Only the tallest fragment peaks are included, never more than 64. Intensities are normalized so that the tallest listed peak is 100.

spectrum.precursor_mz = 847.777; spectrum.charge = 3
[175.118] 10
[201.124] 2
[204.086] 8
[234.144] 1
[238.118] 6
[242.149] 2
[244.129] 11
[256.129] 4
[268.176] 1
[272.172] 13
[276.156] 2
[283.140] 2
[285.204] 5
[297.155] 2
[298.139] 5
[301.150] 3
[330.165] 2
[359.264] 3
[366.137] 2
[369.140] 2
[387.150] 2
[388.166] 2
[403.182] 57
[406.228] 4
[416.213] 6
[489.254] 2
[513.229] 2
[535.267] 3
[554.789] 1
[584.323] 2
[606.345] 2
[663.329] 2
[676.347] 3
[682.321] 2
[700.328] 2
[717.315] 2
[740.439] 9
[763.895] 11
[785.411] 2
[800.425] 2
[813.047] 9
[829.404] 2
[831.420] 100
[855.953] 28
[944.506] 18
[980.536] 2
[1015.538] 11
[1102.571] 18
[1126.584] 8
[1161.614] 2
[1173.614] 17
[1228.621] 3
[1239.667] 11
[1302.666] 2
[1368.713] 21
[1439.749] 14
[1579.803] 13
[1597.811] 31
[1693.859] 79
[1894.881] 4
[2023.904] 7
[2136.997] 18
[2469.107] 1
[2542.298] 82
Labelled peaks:
* 234.144 = y2
* 406.228 = y4
* 535.267 = y5
* 663.329 = y6
* 831.420 = y8
* 416.213 = y8^2
* 944.506 = y9
* 1015.538 = y10
* 1102.571 = y11
* 1173.614 = y12
* 1302.666 = y13
* 285.204 = b2
* 740.439 = b6
* 1126.584 = b10
* 1239.667 = b11
* 1368.713 = b12
* 1439.749 = b13
* 763.895 = b14^2
* 1597.811 = b15
* 855.953 = b16^2
* 268.176 = b2-NH3
* 554.789 = b10-H2O^2
* 676.347 = b12-NH3^2
* 1579.803 = b15-H2O
* 1693.859 = b16-NH3
* 297.155 = int. PAQ
* 387.150 = int. PSSD
* 403.182 = int. SSDL
Interpretation: KRPETKPSSDLEASALPAQETASK
How sure: 99%
Mods: none | Calculated monoisotopic mass: 2540.3082 Da | Share of listed intensity explained: 68% | Backbone bonds with an ion: 13 of 23 | From protein: Isoform 2 of Protein FAM114A2 (Fam114a2, Q8VE88-2) | Position in protein: 42-65 | Order not shown by the fragments: K1-R2, P3-K6, P7-D10, P17-A18, T21-A22, S23-K24

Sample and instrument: Sample source (organism): Mus musculus. Sample conditions: strain: NOD; material: pancreatic islets. Cleaved with trypsin. Analysis was carried out on timsTOF. Multiply charged fragments may be listed at their singly charged m/z, since the data were charge-deconvoluted.